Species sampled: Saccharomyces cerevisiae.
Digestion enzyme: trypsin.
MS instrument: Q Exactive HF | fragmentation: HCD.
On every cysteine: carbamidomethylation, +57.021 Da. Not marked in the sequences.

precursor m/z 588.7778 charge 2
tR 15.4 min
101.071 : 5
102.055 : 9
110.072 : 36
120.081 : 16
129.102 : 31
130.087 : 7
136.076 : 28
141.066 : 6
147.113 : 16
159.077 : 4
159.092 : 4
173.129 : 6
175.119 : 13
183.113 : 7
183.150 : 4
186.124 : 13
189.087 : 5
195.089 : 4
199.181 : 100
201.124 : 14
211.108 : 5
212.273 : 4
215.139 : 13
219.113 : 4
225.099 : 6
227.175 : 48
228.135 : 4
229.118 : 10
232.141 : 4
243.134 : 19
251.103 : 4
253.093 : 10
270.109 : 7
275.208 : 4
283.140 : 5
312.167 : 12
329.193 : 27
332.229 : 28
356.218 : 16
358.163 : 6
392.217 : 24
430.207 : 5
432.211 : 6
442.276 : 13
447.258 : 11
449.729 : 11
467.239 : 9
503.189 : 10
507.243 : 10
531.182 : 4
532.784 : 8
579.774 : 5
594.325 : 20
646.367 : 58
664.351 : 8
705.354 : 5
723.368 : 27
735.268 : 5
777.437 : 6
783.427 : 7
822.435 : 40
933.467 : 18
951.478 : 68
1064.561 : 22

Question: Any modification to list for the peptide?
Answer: No modifications to list.

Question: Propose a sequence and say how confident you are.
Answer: YDDHGFLPGR
How sure: secure, 99%

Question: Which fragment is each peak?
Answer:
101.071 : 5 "?"
102.055 : 9 "?"
110.072 : 36 "immonium H"
120.081 : 16 "immonium F"
129.102 : 31 "?"
130.087 : 7 "?"
136.076 : 28 "immonium Y"
141.066 : 6 "?"
147.113 : 16 "?"
159.077 : 4 "?"
159.092 : 4 "?"
173.129 : 6 "?"
175.119 : 13 "y1"
183.113 : 7 "?"
183.150 : 4 "?"
186.124 : 13 "?"
189.087 : 5 "?"
195.089 : 4 "?"
199.181 : 100 "?"
201.124 : 14 "?"
211.108 : 5 "?"
212.273 : 4 "?"
215.139 : 13 "?"
219.113 : 4 "?"
225.099 : 6 "?"
227.175 : 48 "?"
228.135 : 4 "?"
229.118 : 10 "?"
232.141 : 4 "y2"
243.134 : 19 "?"
251.103 : 4 "a2"
253.093 : 10 "?"
270.109 : 7 "?"
275.208 : 4 "?"
283.140 : 5 "?"
312.167 : 12 "y3-NH3"
329.193 : 27 "y3"
332.229 : 28 "?"
356.218 : 16 "?"
358.163 : 6 "?"
392.217 : 24 "y7++"
430.207 : 5 "?"
432.211 : 6 "?"
442.276 : 13 "y4"
447.258 : 11 "?"
449.729 : 11 "y8++"
467.239 : 9 "?"
503.189 : 10 "a4"
507.243 : 10 "y9++"
531.182 : 4 "b4"
532.784 : 8 "?"
579.774 : 5 "p-H2O++"
594.325 : 20 "?"
646.367 : 58 "y6"
664.351 : 8 "?"
705.354 : 5 "?"
723.368 : 27 "?"
735.268 : 5 "b6"
777.437 : 6 "?"
783.427 : 7 "y7"
822.435 : 40 "?"
933.467 : 18 "?"
951.478 : 68 "?"
1064.561 : 22 "?"

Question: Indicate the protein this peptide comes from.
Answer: Ribosome biogenesis protein TSR1 (TSR1, Q07381), residues 374 to 383.